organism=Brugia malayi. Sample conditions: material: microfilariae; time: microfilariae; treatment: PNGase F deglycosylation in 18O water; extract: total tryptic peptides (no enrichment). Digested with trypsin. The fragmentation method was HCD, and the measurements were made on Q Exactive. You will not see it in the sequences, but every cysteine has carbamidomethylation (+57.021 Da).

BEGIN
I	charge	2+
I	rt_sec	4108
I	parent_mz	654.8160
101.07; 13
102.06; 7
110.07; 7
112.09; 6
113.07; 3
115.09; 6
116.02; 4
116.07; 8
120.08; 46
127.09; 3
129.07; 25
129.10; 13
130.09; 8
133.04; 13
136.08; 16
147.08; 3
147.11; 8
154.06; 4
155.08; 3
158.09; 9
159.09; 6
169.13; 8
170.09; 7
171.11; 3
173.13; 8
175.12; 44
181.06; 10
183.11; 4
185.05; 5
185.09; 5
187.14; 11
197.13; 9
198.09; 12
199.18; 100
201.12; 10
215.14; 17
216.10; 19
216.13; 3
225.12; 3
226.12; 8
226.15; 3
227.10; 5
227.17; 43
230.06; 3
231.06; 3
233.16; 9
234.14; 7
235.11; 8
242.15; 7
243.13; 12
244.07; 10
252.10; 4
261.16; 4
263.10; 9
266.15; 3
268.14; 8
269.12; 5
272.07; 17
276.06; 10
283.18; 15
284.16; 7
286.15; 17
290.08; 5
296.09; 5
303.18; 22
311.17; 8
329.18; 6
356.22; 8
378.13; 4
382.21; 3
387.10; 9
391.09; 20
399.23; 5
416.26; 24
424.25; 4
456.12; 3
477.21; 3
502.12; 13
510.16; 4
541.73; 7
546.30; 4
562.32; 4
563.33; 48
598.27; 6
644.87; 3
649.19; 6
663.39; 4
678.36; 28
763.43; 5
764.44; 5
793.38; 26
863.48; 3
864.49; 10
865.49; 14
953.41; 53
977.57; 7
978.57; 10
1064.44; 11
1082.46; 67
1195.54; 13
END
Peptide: ILECDDFLQR
Conf.: almost certain, 99%
Alternative assignments: n/a
Chemical formula: C56H89N15O19S; Calculated monoisotopic mass: 1307.6180 Da; Matched intensity: 63%; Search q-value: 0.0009; Order taken from the database: none
Fragment assignments:
101.07  imm Q
102.06  imm E
112.09  imm R-NH3
120.08  imm F
133.04  imm C(cam)
158.09  y1-NH3
175.12  y1
199.18  a2
215.14  internal LE-CO
225.12  internal LE-H2O
227.17  b2
231.06  internal DD
233.16  internal FL-CO
235.11  internal DF-CO
242.15  internal LQ
243.13  internal LE
261.16  internal FL
263.10  internal DF
272.07  internal EC-H2O
276.06  internal CD
286.15  y2-NH3
290.08  internal EC
303.18  y2
356.22  b3
378.13  internal DDF
391.09  internal CDD
399.23  y3-NH3
416.26  y3
477.21  y7^2
541.73  y8^2
546.30  y4-NH3
563.33  y4
598.27  y9^2
678.36  y5
793.38  y6
953.41  y7
1064.44  y8-H2O
1082.46  y8
1195.54  y9